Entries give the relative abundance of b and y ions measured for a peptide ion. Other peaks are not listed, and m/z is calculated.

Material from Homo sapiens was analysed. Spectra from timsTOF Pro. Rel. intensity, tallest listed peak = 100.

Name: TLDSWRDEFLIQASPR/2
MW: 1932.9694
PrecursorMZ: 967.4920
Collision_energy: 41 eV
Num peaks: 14
272.172 35 y2
330.166 34 b3
359.204 46 y3
417.198 100 b4
558.299 64 y5
603.277 40 b5
671.383 27 y6
759.378 52 b6
874.405 12 b7
931.536 44 y8
1003.448 11 b8
1060.579 24 y9
1175.605 51 y10
1575.780 27 b13

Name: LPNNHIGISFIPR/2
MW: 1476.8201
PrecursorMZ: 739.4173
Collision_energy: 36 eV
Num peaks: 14
272.172 57 y2
385.256 74 y3
439.230 43 b4
532.324 29 y4
576.289 100 b5
619.356 54 y5
689.373 47 b6
732.440 27 y6
746.394 22 b7
789.462 98 y7
859.478 49 b8
902.546 48 y8
1039.605 43 y9
1153.648 61 y10

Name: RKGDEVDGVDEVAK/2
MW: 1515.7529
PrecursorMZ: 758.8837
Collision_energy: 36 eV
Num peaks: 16
218.150 62 y2
317.218 65 y3
342.225 25 b3
446.261 57 y4
457.252 100 b4
561.288 55 y5
685.363 42 b6
717.378 58 y7
800.390 60 b7
832.405 55 y8
857.411 55 b8
956.480 60 b9
1060.516 35 y10
1071.506 12 b10
1200.549 12 b11
1299.618 55 b12

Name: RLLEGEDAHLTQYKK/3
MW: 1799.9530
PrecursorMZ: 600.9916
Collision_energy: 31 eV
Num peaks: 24
275.208 38 y2
383.277 30 b3
407.209 35 b7²⁺
438.271 62 y3
459.264 34 y7²⁺
494.782 46 y8²⁺
511.257 100 b9²⁺
512.319 44 b4
552.296 15 y9²⁺
566.330 15 y4
567.799 72 b10²⁺
569.341 28 b5
618.323 84 b11²⁺
667.377 44 y5
682.352 44 b12²⁺
698.383 34 b6
709.849 23 y12²⁺
763.884 44 b13²⁺
780.461 54 y6
813.410 40 b7
827.931 30 b14²⁺
884.447 7 b8
1021.506 26 b9
1134.590 32 b10

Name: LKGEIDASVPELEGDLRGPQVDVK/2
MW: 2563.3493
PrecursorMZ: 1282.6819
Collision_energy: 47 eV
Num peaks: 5
428.250 100 b4
541.334 60 b5
656.361 81 b6
685.388 37 y6
1183.643 68 y11

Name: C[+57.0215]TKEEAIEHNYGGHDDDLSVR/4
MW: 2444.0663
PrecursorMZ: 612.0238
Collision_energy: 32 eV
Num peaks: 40
262.086 41 b2
274.187 32 y2
360.155 53 b6²⁺
361.219 48 y3
390.181 33 b3
416.697 50 b7²⁺
474.303 68 y4
478.725 34 y8²⁺
481.218 17 b8²⁺
507.236 39 y9²⁺
519.223 33 b4
535.747 50 y10²⁺
549.748 42 b9²⁺
589.330 77 y5
606.769 77 b10²⁺
617.278 59 y11²⁺
648.266 19 b5
674.300 41 y12²⁺
688.301 48 b11²⁺
704.357 100 y6
716.812 21 b12²⁺
719.303 59 b6
742.829 41 y13²⁺
745.322 48 b13²⁺
807.351 50 y14²⁺
813.852 71 b14²⁺
819.384 83 y7
832.387 58 b7
863.893 18 y15²⁺
899.411 38 y16²⁺
956.443 29 y8
961.430 9 b8
963.932 20 y17²⁺
986.392 9 b17²⁺
1013.465 16 y9
1028.454 43 y18²⁺
1070.486 40 y10
1212.531 45 b10
1233.549 20 y11
1347.592 9 y12

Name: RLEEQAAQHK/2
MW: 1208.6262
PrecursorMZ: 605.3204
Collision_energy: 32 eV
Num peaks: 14
284.172 51 y2
399.235 6 b3
412.230 26 y3
483.267 6 y4
528.278 36 b4
554.305 26 y5
656.336 24 b5
682.363 12 y6
727.373 72 b6
798.410 55 b7
811.406 6 y7
926.469 100 b8
940.448 14 y8
1063.528 37 b9

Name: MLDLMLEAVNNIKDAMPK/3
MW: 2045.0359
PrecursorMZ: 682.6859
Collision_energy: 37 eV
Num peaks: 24
244.166 52 y2
245.132 100 b2
360.159 85 b3
375.206 21 y3
446.243 25 y4
473.243 9 b4
515.771 62 y9²⁺
561.270 62 y5
565.305 48 y10²⁺
600.824 40 y11²⁺
604.283 40 b5
665.345 42 y12²⁺
689.365 69 y6
721.887 56 y13²⁺
846.410 38 b7
901.463 49 y16²⁺
901.946 44 b16²⁺
916.492 35 y8
958.005 38 y17²⁺
1030.535 9 y9
1129.603 9 y10
1200.641 29 y11
1329.683 9 y12
1442.767 21 y13

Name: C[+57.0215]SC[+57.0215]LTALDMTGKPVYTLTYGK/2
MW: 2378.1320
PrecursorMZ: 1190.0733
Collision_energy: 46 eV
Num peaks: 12
367.198 71 y3
408.101 77 b3
521.185 58 b4
581.329 79 y5
622.232 42 b5
682.377 60 y6
693.269 98 b6
806.354 100 b7
921.380 25 b8
1041.562 40 y9
1338.585 19 b12
1573.793 63 y14